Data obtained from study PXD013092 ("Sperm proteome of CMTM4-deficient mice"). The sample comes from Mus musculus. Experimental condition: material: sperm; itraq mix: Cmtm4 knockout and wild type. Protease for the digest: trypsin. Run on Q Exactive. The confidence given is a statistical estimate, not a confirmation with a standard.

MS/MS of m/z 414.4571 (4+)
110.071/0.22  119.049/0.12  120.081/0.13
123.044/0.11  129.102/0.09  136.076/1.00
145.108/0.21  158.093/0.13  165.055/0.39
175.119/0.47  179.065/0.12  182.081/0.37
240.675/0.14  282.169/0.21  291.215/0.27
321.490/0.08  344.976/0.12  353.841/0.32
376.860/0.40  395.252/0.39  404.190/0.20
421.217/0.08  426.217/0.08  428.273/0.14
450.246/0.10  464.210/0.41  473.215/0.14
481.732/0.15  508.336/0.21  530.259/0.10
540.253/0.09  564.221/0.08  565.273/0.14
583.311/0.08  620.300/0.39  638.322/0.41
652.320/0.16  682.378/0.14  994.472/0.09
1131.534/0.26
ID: (itraq4)-HEEHERPPFVAY - 0.99
Molecular formula: C73[13C]3H107N20[15N]O21 | Calculated monoisotopic mass: 1653.8021 Da | Precursor error: -1.7 ppm | Intensity explained: 36% | Cleavages seen: 6 of 11 | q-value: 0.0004 | Protein's organism: Mus musculus
Annotated peaks: Imm-H at 110.07, Imm-F at 120.08, Imm-Y at 136.08, cleaved tag at 145.11, y1+ at 182.08, b1+ at 282.17, b6+++ at 321.49, b7+++ at 353.84, b6-NH3++ at 473.22, b6++ at 481.73, b7++ at 530.26, b3+ at 540.25, b9++ at 652.32